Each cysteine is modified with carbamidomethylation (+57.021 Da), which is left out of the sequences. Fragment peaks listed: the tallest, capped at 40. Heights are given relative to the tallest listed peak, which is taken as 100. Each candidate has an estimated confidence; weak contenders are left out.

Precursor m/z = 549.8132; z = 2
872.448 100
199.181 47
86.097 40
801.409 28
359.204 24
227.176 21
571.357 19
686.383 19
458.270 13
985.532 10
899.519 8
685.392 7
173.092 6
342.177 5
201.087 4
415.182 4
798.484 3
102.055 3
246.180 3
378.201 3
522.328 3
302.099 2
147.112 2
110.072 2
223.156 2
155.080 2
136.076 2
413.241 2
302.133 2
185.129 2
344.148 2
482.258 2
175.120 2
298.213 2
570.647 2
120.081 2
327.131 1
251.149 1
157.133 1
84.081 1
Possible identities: {"LLADDLVPSR": "99%"}
Formula: C48H83N13O16
Bond coverage: 8 of 9
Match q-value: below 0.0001
Observed mass: 1097.612 Da
Stretches of unproven order: P8-S9
Fragment ions: L/I immonium (86.10), internal-LA-CO (157.13), y(1) (175.12), internal-LA (185.13), a(2) (199.18), b(2) (227.18), b(3) (298.21), internal-ADD (302.10), y(3)-NH3 (342.18), internal-DDL (344.15), y(3) (359.20), b(4) (413.24), internal-LADD (415.18), y(4) (458.27), y(5) (571.36), y(6) (686.38), y(7) (801.41), y(8) (872.45), y(9) (985.53)
Probably mixed in: AETLYYIVK (2+, m/z 550.31): y(1) (147.11), b(2) (201.09), y(2) (246.18), b(3) (302.13), y(4) (522.33), y(5) (685.39), y(7) (899.52)

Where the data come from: The origin of the sample is Salmonella enterica subsp. enterica serovar Typhimurium str. 14028S. The study examines how Salmonella Typhimurium adapts its proteome to growth outside the host, combining nutrient-rich (LB) or minimal (PCN) medium with growth temperatures from 8 °C to 37 °C. Whole-cell lysates of wild-type cultures at late-log phase were analysed by label-free quantification, with three biological replicates per condition. Each lower temperature was compared with 37 °C in the same medium. Conditions of this sample: strain: 14028s (NCTC 12023); genotype: wild type; material: whole cell lysate; treatment: growth temperature 20 °C; medium: LB medium. The enzyme used for digestion was trypsin. Tandem mass spectra were obtained on Q Exactive.